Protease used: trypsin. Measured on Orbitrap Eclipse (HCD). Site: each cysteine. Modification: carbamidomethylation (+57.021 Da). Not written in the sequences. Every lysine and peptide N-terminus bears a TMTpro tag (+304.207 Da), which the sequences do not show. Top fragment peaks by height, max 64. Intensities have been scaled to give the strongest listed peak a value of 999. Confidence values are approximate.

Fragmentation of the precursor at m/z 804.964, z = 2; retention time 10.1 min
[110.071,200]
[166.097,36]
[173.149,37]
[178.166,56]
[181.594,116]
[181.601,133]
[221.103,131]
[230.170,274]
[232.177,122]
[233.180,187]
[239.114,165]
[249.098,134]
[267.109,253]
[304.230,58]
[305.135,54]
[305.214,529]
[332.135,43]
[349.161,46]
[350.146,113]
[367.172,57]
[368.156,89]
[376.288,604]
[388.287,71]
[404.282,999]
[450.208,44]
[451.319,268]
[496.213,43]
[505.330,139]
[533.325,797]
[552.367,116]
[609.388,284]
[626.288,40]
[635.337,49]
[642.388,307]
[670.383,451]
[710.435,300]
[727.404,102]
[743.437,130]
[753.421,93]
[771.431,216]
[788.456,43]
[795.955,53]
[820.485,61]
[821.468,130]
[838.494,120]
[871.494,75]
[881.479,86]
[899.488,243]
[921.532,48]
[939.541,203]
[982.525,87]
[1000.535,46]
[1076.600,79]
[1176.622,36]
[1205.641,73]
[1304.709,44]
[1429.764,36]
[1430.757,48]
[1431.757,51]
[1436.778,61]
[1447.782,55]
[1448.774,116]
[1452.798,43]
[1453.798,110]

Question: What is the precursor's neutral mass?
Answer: A neutral mass of 1607.913 Da follows from (m/z − 1.00728) × 2.

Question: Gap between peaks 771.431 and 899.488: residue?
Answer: A gap of 128.057 fits glutamine (Q), residue mass 128.059.

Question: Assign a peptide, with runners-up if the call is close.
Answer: VEHTQTGTK - near certain

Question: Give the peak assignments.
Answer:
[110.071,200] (immonium H)
[166.097,36] (n/a)
[173.149,37] (n/a)
[178.166,56] (n/a)
[181.594,116] (n/a)
[181.601,133] (n/a)
[221.103,131] (int(HT-H2O))
[230.170,274] (n/a)
[232.177,122] (n/a)
[233.180,187] (n/a)
[239.114,165] (int(HT))
[249.098,134] (int(EH-H2O))
[267.109,253] (int(EH))
[304.230,58] (n/a)
[305.135,54] (n/a)
[305.214,529] (cleaved tag)
[332.135,43] (n/a)
[349.161,46] (int(HTQ-H2O))
[350.146,113] (int(EHT-H2O))
[367.172,57] (int(HTQ))
[368.156,89] (int(EHT))
[376.288,604] (a1+)
[388.287,71] (n/a)
[404.282,999] (b1+)
[450.208,44] (n/a)
[451.319,268] (y1+)
[496.213,43] (int(EHTQ))
[505.330,139] (a2+)
[533.325,797] (b2+)
[552.367,116] (y2+)
[609.388,284] (y3+)
[626.288,40] (n/a)
[635.337,49] (n/a)
[642.388,307] (a3+)
[670.383,451] (b3+)
[710.435,300] (y4+)
[727.404,102] (n/a)
[743.437,130] (a4+)
[753.421,93] (b4-H2O+)
[771.431,216] (b4+)
[788.456,43] (n/a)
[795.955,53] (parent-H2O++)
[820.485,61] (y5-H2O+)
[821.468,130] (y5-NH3+)
[838.494,120] (y5+)
[871.494,75] (a5+)
[881.479,86] (b5-H2O+)
[899.488,243] (b5+)
[921.532,48] (y6-H2O+)
[939.541,203] (y6+)
[982.525,87] (b6-H2O+)
[1000.535,46] (b6+)
[1076.600,79] (y7+)
[1176.622,36] (n/a)
[1205.641,73] (y8+)
[1304.709,44] (n/a)
[1429.764,36] (n/a)
[1430.757,48] (n/a)
[1431.757,51] (n/a)
[1436.778,61] (n/a)
[1447.782,55] (n/a)
[1448.774,116] (n/a)
[1452.798,43] (n/a)
[1453.798,110] (n/a)

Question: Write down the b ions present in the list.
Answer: b1, b2, b3, b4, b5 and b6.

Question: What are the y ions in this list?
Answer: y1, y2, y3, y4, y5, y6, y7 and y8.